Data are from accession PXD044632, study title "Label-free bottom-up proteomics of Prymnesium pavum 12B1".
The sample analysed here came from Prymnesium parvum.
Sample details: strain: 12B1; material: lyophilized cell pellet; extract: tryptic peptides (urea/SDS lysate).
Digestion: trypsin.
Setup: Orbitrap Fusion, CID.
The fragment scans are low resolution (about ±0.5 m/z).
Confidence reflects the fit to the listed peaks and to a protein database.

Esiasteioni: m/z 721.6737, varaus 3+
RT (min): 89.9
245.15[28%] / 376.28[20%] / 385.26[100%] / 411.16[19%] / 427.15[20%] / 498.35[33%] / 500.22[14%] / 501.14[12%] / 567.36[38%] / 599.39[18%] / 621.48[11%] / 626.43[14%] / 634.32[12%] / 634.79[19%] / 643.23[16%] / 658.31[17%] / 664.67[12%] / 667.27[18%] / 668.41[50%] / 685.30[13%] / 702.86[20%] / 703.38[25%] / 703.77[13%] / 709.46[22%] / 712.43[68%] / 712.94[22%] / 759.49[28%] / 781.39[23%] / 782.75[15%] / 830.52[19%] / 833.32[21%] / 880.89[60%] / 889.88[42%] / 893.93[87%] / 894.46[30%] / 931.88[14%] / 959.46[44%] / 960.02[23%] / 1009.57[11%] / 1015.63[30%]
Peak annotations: y3 = 385.26, y4 = 498.35, y5 = 599.39, y6 = 759.49, y7 = 830.52, y9 = 1015.63, y14^2+ = 781.39, b12^2+ = 667.27, b13^2+ = 702.86, b14^2+ = 782.75, b15^2+ = 833.32, b16^2+ = 889.88, y11-H2O^2+ = 621.48, b12-H2O^2+ = 658.31, b16-H2O^2+ = 880.89
Call: EQEQSSQSLMNAAC(+57.02)TLPLR [90%]
PTMs: carbamidomethylation on C14
Elemental formula: C87H147N27O33S2
Calculated mass: 2162.0096 Da
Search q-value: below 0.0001
Protein: Uncharacterized protein (AB1Y20_023197, A0AB34JER7)
Position in protein: 1128-1146
Neutral mass: 2161.999 Da
Residues whose order the peaks leave open: E1-S5, S6-M10, N11-A12, P17-R19